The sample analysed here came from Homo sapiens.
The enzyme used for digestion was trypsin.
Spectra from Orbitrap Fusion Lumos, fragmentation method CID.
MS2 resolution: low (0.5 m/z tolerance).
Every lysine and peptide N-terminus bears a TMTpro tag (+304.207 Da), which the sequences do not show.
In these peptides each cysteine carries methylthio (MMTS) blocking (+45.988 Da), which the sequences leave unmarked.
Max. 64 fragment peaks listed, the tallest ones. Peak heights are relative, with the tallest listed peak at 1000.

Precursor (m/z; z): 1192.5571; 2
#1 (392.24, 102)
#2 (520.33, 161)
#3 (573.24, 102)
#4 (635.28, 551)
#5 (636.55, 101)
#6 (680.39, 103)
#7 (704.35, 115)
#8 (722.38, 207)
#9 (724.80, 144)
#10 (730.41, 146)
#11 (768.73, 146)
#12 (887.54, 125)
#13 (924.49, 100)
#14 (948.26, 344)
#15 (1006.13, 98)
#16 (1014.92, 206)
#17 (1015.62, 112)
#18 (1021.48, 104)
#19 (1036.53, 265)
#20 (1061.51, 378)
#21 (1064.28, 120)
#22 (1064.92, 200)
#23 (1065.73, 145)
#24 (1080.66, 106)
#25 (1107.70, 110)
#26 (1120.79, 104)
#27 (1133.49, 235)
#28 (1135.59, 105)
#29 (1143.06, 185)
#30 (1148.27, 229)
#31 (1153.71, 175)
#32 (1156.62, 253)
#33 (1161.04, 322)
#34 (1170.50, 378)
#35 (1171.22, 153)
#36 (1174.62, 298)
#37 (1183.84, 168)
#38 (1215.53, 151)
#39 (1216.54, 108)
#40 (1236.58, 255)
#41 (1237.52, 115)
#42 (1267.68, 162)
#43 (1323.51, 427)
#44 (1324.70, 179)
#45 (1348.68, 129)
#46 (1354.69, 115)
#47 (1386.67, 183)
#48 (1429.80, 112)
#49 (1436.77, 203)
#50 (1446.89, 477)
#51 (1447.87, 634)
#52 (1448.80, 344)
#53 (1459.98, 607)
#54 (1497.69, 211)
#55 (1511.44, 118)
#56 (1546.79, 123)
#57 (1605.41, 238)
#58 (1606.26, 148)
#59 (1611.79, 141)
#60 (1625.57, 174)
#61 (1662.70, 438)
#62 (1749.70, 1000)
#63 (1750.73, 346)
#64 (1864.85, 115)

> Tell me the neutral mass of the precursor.
It comes to 2383.100 Da, via (m/z − 1.00728) × 2.

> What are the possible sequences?
1. SQDSPEISSLCQGEEATPR | 0.99

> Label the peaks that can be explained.
573.24  y5
887.54  y8
1036.53  y9
1236.58  y11
1323.51  y12
1662.70  y15
1749.70  y16
1864.85  y17
392.24  b1
520.33  b2
635.28  b3
722.38  b4
948.26  b6
1061.51  b7
1348.68  b10
1497.69  b11
1625.57  b12
704.35  b4-H2O
1183.84  parent-H2O(2+)
1237.52  y11 13C
1324.70  y12 13C
1750.73  y16 13C

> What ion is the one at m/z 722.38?
The peak at m/z 722.38 is b4: the first 4 residues (SQDS), charge 1+.

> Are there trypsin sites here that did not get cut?
It has none.

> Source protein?
Rho GTPase-activating protein 31 (ARHGAP31, Q2M1Z3), residues 824 to 842.